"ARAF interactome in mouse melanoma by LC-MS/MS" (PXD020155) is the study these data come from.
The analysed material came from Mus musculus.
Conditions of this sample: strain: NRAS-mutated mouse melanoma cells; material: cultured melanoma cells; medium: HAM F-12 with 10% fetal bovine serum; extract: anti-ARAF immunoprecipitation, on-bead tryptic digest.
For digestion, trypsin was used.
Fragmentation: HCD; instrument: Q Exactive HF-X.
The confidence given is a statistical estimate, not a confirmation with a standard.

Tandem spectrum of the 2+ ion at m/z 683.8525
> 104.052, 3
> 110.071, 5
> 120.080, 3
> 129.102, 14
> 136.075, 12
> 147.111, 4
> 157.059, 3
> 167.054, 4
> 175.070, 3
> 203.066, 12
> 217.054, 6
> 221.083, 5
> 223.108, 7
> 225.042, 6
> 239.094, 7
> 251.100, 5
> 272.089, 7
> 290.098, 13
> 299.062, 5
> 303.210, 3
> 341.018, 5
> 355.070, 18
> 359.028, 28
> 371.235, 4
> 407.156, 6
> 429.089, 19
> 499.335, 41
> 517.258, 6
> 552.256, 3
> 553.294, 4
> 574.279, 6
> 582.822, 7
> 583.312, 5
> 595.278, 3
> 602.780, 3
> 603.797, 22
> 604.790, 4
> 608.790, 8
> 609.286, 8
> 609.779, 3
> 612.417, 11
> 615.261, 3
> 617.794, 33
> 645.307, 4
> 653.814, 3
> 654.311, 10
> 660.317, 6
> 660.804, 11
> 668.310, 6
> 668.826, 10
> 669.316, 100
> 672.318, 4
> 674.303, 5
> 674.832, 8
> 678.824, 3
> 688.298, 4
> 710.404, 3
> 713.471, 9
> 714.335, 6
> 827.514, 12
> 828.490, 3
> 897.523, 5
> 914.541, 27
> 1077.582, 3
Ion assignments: 147.111 -> y1; 303.210 -> y2; 499.335 -> y4; 612.417 -> y5; 713.471 -> y6; 827.514 -> y7; 914.541 -> y8; 582.822 -> y10++; 203.066 -> b2; 290.098 -> b3; 129.102 -> y1-H2O; 897.523 -> y8-NH3; 272.089 -> b3-H2O; 175.070 -> a2; 136.075 -> Imm-Y
Suggested sequence: SDSYSNTLPVRK
ID confidence: 99%
Modified residues: none
Chemical formula: C58H95N17O21
Calculated mass: 1365.6888 Da
Cleavages seen: 9 of 11
Taxon: Mus musculus
Neutral mass: 1365.690 Da
Cleavage: one end was not made by the enzyme
Order not shown by the fragments: S1-D2, P9-V10